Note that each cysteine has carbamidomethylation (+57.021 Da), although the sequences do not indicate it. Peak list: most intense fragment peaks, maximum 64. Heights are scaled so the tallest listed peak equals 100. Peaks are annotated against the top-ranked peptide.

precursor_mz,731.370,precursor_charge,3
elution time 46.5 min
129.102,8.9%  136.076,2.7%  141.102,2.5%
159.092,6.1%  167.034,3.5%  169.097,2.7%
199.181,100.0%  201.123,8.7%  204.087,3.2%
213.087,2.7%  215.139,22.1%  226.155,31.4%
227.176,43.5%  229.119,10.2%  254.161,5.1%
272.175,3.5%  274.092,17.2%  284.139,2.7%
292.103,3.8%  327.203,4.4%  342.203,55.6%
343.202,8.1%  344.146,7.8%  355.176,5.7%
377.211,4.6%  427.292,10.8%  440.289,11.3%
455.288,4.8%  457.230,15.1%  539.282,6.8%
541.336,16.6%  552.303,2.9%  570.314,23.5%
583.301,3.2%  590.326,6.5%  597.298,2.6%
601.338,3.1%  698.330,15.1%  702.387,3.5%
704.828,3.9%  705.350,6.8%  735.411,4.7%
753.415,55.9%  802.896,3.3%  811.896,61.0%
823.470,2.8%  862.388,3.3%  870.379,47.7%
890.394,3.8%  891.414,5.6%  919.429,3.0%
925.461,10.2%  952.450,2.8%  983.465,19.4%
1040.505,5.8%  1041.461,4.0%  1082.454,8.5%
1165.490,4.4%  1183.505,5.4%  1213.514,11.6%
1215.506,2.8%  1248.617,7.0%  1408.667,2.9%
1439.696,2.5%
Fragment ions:
199.181,a2
201.123,internal LD-CO
213.087,internal DP
215.139,y2
226.155,internal PK
227.176,b2
229.119,internal LD
254.161,internal PR
327.203,internal TPK
342.203,b3
344.146,internal DLD
377.211,y7^2
427.292,a4
440.289,y4
455.288,b4
457.230,internal LDLD
539.282,internal PDTPK
541.336,y5
552.303,b5-H2O
570.314,b5
583.301,internal PRPTM
698.330,internal PRPTMD
735.411,y7-H2O
753.415,y7
802.896,y15-H2O^2
811.896,y15^2
823.470,b7
925.461,y9
983.465,y18^2
1439.696,b13
Rank 1: LLDLDPRPTMDGDPDTPKPV
Reliability: confident
Not ruled out: none close
Chemical formula: C95H154N24O33S
Calculated monoisotopic mass: 2191.0831 Da
Protein: Cathelicidin antimicrobial peptide (CAMP, P49913)
Location: 58-77
Species: Homo sapiens

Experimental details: The sample was prepared from Homo sapiens. MS2 fragmentation method: HCD.